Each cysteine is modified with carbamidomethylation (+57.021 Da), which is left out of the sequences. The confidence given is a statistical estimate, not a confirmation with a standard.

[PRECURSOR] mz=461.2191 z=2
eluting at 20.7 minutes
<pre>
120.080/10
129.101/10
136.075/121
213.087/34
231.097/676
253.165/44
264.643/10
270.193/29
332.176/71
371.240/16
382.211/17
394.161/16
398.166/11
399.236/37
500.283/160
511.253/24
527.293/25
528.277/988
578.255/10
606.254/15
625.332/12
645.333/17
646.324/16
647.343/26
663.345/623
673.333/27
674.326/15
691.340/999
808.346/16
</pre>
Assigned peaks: 231.097 y2 | 394.161 y3 | 808.346 y6 | 270.193 b2 | 399.236 b3 | 528.277 b4 | 264.643 b4 2+ | 691.340 b5 | 213.087 y2-H2O | 253.165 b2-NH3 | 382.211 b3-NH3 | 511.253 b4-NH3 | 673.333 b5-H2O | 371.240 a3 | 500.283 a4 | 663.345 a5 | 578.255 internal REEY | 136.075 Y immonium
Rank 1: IREEYPD
Posterior probability: 0.98
PTMs: none
Molecular formula: C40H60N10O15
Calculated mass: 920.4240 Da
Matched intensity: 94%
Cleavages seen: 5 of 6
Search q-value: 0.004
Cleavage: one end was not made by the enzyme
Order not fixed by the main ion series: P6-D7

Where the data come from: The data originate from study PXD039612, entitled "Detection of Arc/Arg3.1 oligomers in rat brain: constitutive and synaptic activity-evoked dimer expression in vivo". Taxon: Rattus norvegicus. DSG-crosslinked tissue lysates immunoprecipitated (anti-Arc antibody or nanobody), SDS-PAGE, Coomassie-stained bands excised, in-gel trypsin digest; nanoLC C18 with Exploris 480, FAIMS (CV -45/-65 V), DDA. Digestion: trypsin. Acquired on Orbitrap Exploris 480 with HCD.